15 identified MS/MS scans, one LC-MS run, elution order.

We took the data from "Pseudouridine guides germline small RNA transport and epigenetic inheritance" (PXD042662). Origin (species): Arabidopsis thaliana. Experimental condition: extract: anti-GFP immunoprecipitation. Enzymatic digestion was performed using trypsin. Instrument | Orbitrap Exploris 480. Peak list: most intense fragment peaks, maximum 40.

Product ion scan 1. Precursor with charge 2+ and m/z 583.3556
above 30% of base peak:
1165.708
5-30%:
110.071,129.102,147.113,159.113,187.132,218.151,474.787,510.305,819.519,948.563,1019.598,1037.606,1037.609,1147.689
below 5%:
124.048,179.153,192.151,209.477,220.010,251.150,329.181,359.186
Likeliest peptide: KPNRPLIEAK
Reliability: 90%
Mods: none
Chemical formula: C52H92N16O14
Bonds covered: 4 of 9
Measured neutral mass: 1164.697 Da
Residues whose order the peaks leave open: P2-I7
Peaks accounted for: 147.11 y1; 218.15 y2; 1037.61 y9; 819.52 b7; 948.56 b8; 474.79 b8^2; 1019.60 b9; 510.31 b9^2; 129.10 y1-H2O; 329.18 y3-H2O; 1165.71 precursor

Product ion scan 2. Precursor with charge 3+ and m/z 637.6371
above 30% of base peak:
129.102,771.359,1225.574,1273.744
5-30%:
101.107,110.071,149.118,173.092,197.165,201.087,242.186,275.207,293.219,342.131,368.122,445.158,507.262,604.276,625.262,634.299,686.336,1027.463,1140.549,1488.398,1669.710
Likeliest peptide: KLAEEDPDEIHDDEKK
Reliability: 90%
Mods: none
Chemical formula: C80H127N21O33
Bonds covered: 6 of 15
Measured neutral mass: 1909.889 Da
Residues whose order the peaks leave open: K1-L2, A3-D6, P7-E9, D12-E14
Peaks accounted for: 275.21 y2; 634.30 y5; 771.36 y6; 1225.57 y10; 1669.71 y14; 242.19 b2; 686.34 b6; 1027.46 b9; 1140.55 b10; 129.10 y1-H2O; 604.28 y10-H2O^2; 101.11 a1; 173.09 internal-AE-CO; 201.09 internal-AE; 342.13 internal-EDP; 368.12 internal-HDD; 445.16 internal-AEED; 110.07 Imm-H

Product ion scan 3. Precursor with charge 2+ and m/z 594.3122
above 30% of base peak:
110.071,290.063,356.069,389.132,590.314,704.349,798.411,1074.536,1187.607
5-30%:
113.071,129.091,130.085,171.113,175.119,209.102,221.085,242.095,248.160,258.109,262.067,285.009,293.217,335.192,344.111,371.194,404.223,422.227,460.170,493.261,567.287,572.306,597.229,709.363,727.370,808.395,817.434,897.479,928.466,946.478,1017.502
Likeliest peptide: IGAELHYTQR
Reliability: 99%
Mods: none
Chemical formula: C52H82N16O16
Bonds covered: 8 of 9
Measured neutral mass: 1186.610 Da
Residues whose order the peaks leave open: T8-Q9
Peaks accounted for: 175.12 y1; 404.22 y3; 567.29 y4; 704.35 y5; 817.43 y6; 946.48 y7; 1017.50 y8; 1074.54 y9; 171.11 b2; 371.19 b4; 928.47 y7-H2O; 258.11 internal-GAE; 110.07 Imm-H

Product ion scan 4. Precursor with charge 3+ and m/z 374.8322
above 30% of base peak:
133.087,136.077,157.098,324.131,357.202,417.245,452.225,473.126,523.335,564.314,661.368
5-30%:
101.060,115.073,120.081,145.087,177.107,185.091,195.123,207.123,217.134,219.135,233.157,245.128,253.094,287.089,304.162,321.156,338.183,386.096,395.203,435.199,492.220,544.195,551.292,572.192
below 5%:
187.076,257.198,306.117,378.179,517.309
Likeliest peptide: DHAC(+45.99)VVGGYR
Reliability: 99%
Mods: methylthio (MMTS) blocking on C4
Chemical formula: C46H71N15O14S2
Bonds covered: 7 of 9
Measured neutral mass: 1121.475 Da
Residues whose order the peaks leave open: D1-H2, Y9-R10
Peaks accounted for: 338.18 y2; 395.20 y3; 452.23 y4; 551.29 y5; 253.09 b2; 324.13 b3; 473.13 b4; 572.19 b5; 321.16 y2-NH3; 378.18 y3-NH3; 435.20 y4-NH3; 306.12 b3-H2O; 136.08 Imm-Y

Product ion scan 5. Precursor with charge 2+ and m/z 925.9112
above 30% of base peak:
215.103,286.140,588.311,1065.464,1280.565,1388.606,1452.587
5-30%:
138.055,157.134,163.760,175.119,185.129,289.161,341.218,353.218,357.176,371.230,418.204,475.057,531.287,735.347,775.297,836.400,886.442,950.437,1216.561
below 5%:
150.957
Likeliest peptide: VDALGDSQDNTM(+15.99)GLENR
Reliability: 99%
Mods: oxidation on M12
Chemical formula: C72H119N23O32S
Bonds covered: 12 of 16
Measured neutral mass: 1849.808 Da
Residues whose order the peaks leave open: V1-D2, L4-D6, S7-Q8
Peaks accounted for: 175.12 y1; 289.16 y2; 418.20 y3; 531.29 y4; 588.31 y5; 735.35 y6; 836.40 y7; 950.44 y8; 1065.46 y9; 1280.57 y11; 215.10 b2; 286.14 b3; 886.44 y8-CH4SO; 1216.56 y11-CH4SO; 1388.61 y13-CH4SO; 157.13 internal-AL-CO; 185.13 internal-AL; 357.18 internal-LEN

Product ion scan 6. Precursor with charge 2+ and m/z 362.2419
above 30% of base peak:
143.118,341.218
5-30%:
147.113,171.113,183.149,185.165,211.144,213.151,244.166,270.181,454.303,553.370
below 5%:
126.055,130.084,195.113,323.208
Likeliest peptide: GLVLPPK
Reliability: 99%
Mods: none
Chemical formula: C35H62N8O8
Bonds covered: 5 of 6
Measured neutral mass: 722.469 Da
Residues whose order the peaks leave open: G1-L2
Peaks accounted for: 147.11 y1; 244.17 y2; 341.22 y3; 454.30 y4; 553.37 y5; 171.11 b2; 270.18 b3; 323.21 y3-H2O; 143.12 a2; 183.15 internal-LP-CO; 195.11 internal-PP; 211.14 internal-LP

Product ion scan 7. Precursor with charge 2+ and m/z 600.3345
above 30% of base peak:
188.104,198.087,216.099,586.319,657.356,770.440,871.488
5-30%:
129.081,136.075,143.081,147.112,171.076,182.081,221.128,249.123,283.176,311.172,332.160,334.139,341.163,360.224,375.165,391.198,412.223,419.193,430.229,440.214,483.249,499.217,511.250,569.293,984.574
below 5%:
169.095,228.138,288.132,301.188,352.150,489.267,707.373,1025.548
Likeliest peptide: NTITIAPENVK
Reliability: 99%
Mods: none
Chemical formula: C52H90N14O18
Bonds covered: 8 of 10
Measured neutral mass: 1198.654 Da
Residues whose order the peaks leave open: N1-T2, N9-V10
Peaks accounted for: 147.11 y1; 360.22 y3; 489.27 y4; 586.32 y5; 657.36 y6; 770.44 y7; 871.49 y8; 984.57 y9; 216.10 b2; 430.23 b4; 569.29 y5-NH3; 198.09 b2-H2O; 311.17 b3-H2O; 412.22 b4-H2O; 188.10 a2; 301.19 a3; 440.21 internal-PENV

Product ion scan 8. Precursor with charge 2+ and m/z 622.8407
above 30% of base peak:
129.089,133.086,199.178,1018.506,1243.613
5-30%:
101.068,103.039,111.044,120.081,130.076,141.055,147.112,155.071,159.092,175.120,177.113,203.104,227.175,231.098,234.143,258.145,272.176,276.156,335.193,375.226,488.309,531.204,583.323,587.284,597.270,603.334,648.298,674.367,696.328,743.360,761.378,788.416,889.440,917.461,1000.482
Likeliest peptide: LITENADLVEK
Reliability: 99%
Mods: none
Chemical formula: C54H93N13O20
Bonds covered: 9 of 10
Measured neutral mass: 1243.667 Da
Residues whose order the peaks leave open: none
Peaks accounted for: 147.11 y1; 276.16 y2; 375.23 y3; 488.31 y4; 603.33 y5; 674.37 y6; 788.42 y7; 917.46 y8; 1018.51 y9; 227.18 b2; 258.15 y2-H2O; 1000.48 y9-H2O; 199.18 a2; 203.10 internal-TE-CO; 231.10 internal-TE

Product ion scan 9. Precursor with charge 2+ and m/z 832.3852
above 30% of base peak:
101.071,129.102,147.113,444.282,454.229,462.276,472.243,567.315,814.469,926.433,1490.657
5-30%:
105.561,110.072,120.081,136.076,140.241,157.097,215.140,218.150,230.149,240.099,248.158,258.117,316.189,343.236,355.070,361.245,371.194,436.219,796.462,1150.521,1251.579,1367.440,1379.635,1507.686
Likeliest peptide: GVQGATSHC(+45.99)LGQNFAK
Reliability: 90%
Mods: methylthio (MMTS) blocking on C9
Chemical formula: C69H110N22O22S2
Bonds covered: 7 of 15
Measured neutral mass: 1662.756 Da
Residues whose order the peaks leave open: G1-V2, G4-A5, S7-H8, C9-F14
Peaks accounted for: 147.11 y1; 218.15 y2; 926.43 y8; 1150.52 y10; 1251.58 y11; 1379.64 y13; 1507.69 y14; 157.10 b2; 1490.66 y14-NH3; 129.10 a2; 101.07 Imm-Q; 110.07 Imm-H; 120.08 Imm-F

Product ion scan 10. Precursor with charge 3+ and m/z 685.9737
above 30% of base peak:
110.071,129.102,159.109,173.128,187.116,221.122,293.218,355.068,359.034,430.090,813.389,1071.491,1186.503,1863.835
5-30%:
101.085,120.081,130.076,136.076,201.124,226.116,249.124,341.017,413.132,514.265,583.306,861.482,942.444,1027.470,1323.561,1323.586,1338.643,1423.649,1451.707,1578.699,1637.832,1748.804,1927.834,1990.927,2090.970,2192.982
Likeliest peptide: KDGLM(+15.99)ATHDEETENFFR
Reliability: 90%
Mods: oxidation on M5
Chemical formula: C87H130N24O32S
Bonds covered: 7 of 16
Measured neutral mass: 2054.899 Da
Residues whose order the peaks leave open: D2-T7, T12-E13, N14-R17
Peaks accounted for: 583.31 y4; 813.39 y6; 942.44 y7; 1071.49 y8; 1186.50 y9; 1323.56 y10; 1927.83 y16; 1578.70 y13-CH4SO; 1748.80 y15-CH4SO; 226.12 b2-H2O; 1863.84 b16-H2O; 110.07 Imm-H; 120.08 Imm-F

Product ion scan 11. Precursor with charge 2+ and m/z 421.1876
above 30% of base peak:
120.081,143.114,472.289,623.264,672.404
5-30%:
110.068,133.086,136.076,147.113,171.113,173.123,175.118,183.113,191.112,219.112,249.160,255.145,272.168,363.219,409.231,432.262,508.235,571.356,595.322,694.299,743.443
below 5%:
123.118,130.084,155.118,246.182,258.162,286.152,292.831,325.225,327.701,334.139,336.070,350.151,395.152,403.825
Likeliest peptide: FADAC(+45.99)LR
Reliability: 95%
Mods: methylthio (MMTS) blocking on C5
Chemical formula: C35H56N10O10S2
Bonds covered: 4 of 6
Measured neutral mass: 840.361 Da
Residues whose order the peaks leave open: A4-L6
Peaks accounted for: 175.12 y1; 508.24 y4; 623.26 y5; 694.30 y6; 219.11 b2; 334.14 b3; 336.07 internal-DAC(+45.99); 120.08 Imm-F
Another precursor seems to contribute: VATVSLPR, charge 2, m/z 421.76; its peaks: 171.11 b2; 472.29 y4; 571.36 y5; 672.40 y6; 743.44 y7

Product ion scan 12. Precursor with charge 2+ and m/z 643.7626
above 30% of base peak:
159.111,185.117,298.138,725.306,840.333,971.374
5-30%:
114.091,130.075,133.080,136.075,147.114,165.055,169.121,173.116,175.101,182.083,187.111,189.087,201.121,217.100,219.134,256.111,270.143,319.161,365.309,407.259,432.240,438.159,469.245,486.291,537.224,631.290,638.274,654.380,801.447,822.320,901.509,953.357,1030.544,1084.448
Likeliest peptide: DSIMDSTVNC(+45.99)R
Reliability: 99%
Mods: methylthio (MMTS) blocking on C10
Chemical formula: C48H83N15O20S3
Bonds covered: 7 of 10
Measured neutral mass: 1285.511 Da
Residues whose order the peaks leave open: D1-S2, N9-R11
Peaks accounted for: 438.16 y3; 537.22 y4; 638.27 y5; 725.31 y6; 840.33 y7; 971.37 y8; 1084.45 y9; 822.32 y7-H2O; 953.36 y8-H2O; 298.14 b3-H2O; 189.09 internal-ST

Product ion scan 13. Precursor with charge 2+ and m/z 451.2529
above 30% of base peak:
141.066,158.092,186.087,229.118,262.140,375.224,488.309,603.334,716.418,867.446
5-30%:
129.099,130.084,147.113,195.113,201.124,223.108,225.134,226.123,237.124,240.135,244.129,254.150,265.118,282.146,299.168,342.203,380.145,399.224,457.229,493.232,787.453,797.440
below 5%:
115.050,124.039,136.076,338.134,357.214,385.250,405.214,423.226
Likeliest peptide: NALDILDK
Reliability: 99%
Mods: none
Chemical formula: C39H68N10O14
Bonds covered: 7 of 7
Measured neutral mass: 900.491 Da
Residues whose order the peaks leave open: none
Peaks accounted for: 147.11 y1; 262.14 y2; 375.22 y3; 488.31 y4; 603.33 y5; 716.42 y6; 787.45 y7; 186.09 b2; 299.17 b3; 130.08 y1-NH3; 244.13 y2-H2O; 357.21 y3-H2O; 282.15 b3-NH3; 158.09 a2; 201.12 internal-LD-CO; 229.12 internal-LD; 342.20 internal-LDI; 457.23 internal-DILD

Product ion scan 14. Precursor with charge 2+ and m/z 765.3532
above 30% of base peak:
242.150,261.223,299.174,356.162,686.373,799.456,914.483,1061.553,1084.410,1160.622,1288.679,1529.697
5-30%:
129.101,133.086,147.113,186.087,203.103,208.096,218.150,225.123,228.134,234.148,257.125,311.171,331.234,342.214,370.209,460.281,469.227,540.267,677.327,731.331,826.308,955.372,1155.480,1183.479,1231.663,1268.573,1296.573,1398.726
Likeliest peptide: DRC(+45.99)EYLEEVLSK
Reliability: 99%
Mods: methylthio (MMTS) blocking on C3
Chemical formula: C64H104N16O23S2
Bonds covered: 6 of 11
Measured neutral mass: 1528.692 Da
Residues whose order the peaks leave open: D1-L6
Peaks accounted for: 147.11 y1; 234.15 y2; 826.31 b6; 955.37 b7; 1084.41 b8; 1183.48 b9; 1296.57 b10; 686.37 y6-H2O; 799.46 y7-H2O; 1155.48 a9; 1268.57 a10; 1529.70 precursor
Another precursor seems to contribute: IQGAVFDLPEEIAK, charge 2, m/z 765.41; its peaks: 218.15 y2; 242.15 b2; 299.17 b3; 331.23 y3; 370.21 b4; 460.28 y4; 914.48 y8; 1061.55 y9; 1160.62 y10; 1231.66 y11; 1288.68 y12

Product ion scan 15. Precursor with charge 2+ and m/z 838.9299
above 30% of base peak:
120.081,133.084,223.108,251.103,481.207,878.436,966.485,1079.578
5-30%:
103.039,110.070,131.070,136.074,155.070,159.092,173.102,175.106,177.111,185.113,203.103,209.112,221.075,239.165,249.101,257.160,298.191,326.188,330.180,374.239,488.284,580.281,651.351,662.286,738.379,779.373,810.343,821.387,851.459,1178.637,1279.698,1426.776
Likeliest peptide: SYFTVLDLSYNNLK
Reliability: 99%
Mods: none
Chemical formula: C78H117N17O24
Bonds covered: 10 of 13
Measured neutral mass: 1675.845 Da
Residues whose order the peaks leave open: S1-Y2, N12-K14
Peaks accounted for: 374.24 y3; 488.28 y4; 651.35 y5; 738.38 y6; 851.46 y7; 966.49 y8; 1079.58 y9; 1178.64 y10; 1279.70 y11; 1426.78 y12; 251.10 b2; 481.21 b4-H2O; 580.28 b5-H2O; 223.11 a2; 120.08 Imm-F; 136.07 Imm-Y